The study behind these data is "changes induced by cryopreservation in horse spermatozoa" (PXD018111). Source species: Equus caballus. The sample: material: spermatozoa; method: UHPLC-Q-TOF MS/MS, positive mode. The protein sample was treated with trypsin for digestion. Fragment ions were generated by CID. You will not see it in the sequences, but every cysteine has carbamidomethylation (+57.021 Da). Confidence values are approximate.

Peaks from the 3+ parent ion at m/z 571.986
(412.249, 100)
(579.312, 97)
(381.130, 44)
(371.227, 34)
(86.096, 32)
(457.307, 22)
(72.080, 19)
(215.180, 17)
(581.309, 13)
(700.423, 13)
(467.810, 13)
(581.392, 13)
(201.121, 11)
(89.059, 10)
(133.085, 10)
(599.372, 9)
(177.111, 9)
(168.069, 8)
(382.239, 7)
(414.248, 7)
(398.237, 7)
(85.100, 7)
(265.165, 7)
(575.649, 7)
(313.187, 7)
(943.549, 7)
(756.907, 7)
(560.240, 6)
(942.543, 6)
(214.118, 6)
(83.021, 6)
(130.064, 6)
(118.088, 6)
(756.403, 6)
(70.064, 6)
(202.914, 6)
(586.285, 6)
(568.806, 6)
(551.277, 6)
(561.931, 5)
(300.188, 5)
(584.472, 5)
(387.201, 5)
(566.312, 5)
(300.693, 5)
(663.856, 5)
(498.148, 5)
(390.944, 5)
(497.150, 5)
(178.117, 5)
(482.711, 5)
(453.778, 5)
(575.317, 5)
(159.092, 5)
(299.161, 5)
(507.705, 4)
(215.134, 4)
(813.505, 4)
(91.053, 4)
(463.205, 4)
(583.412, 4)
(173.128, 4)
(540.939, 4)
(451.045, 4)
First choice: VTLSNWAELTPELLK - 90%
Modified residues: none
Chemical formula: C79H128N18O24
Calculated monoisotopic mass: 1712.9349 Da
Cleavages seen: 5 of 14
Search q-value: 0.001
Taxon: Equus caballus
Residues whose order the peaks leave open: V1-T2, L3-A7, P11-K15
Fragment annotation:
86.096 → L/I immonium
72.080 → V immonium
700.423 → y6
201.121 → b2
599.372 → y5
943.549 → y8 isotope
942.543 → y8
70.064 → P immonium
300.188 → y5++
566.312 → parent-NH3+++
159.092 → W immonium
813.505 → y7
173.128 → a2